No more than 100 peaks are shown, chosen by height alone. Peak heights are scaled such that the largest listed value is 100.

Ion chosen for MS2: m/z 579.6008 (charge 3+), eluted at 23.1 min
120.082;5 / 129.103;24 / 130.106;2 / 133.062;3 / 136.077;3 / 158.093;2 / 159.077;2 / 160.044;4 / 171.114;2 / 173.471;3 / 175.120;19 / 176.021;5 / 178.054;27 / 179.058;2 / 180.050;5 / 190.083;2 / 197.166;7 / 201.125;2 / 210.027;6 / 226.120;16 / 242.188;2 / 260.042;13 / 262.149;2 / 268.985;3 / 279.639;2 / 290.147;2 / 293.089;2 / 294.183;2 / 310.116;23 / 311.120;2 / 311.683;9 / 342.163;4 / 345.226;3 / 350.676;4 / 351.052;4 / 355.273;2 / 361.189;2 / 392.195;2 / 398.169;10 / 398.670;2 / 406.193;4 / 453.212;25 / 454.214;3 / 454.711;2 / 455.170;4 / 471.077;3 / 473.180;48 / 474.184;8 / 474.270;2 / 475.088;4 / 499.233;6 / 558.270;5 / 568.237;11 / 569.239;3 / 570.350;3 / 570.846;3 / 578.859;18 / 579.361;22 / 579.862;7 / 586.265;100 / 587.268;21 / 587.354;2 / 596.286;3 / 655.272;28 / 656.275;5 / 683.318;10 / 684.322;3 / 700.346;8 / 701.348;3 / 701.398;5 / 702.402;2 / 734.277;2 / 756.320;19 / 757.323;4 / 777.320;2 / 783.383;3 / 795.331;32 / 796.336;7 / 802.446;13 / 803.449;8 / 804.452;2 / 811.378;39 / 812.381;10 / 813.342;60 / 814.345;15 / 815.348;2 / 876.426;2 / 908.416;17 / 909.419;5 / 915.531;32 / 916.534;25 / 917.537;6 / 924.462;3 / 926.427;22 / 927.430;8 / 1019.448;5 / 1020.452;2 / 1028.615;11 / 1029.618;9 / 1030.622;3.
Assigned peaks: 175.120 = y1; 290.147 = y2; 453.212 = y3; 568.237 = y4; 655.272 = y5; 756.320 = y6; 813.342 = y7; 926.427 = y8; 310.116 = b2; 473.180 = b3; 586.265 = b4; 683.318 = b5; 342.163 = b5++; 811.378 = b6; 406.193 = b6++; 924.462 = b7; 158.093 = y1-NH3; 795.331 = y7-H2O; 398.169 = y7-H2O++; 908.416 = y8-H2O; 455.170 = b3-H2O; 558.270 = a4; 783.383 = a6; 159.077 = internal GT; 171.114 = internal LG; 226.120 = internal PQ; 136.077 = Y immonium; 311.120 = b2 isotope; 398.670 = y7-H2O++ isotope; 454.214 = y3 isotope; 474.184 = b3 isotope; 569.239 = y4 isotope; 587.268 = b4 isotope; 656.275 = y5 isotope; 684.322 = b5 isotope; 757.323 = y6 isotope; 796.336 = y7-H2O isotope; 812.381 = b6 isotope; 814.345 = y7 isotope; 815.348 = y7 2nd isotope; 909.419 = y8-H2O isotope; 927.430 = y8 isotope
Possible identities:
1. (cam)-DHYLPQLGTSDYDR, tentative
2. DH(cam)YLPQLGTSDYDR, speculative
Observed mass: 1735.781 Da

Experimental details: Organism(s): Candidatus Kuenenia stuttgartensis. Sample details: run type: fraction series; strain: CSTR1; material: cell extract; extract: size exclusion fraction F4 (0.5 mL); fraction: F4. Protease for the digest: trypsin. Setup: Orbitrap Fusion, HCD.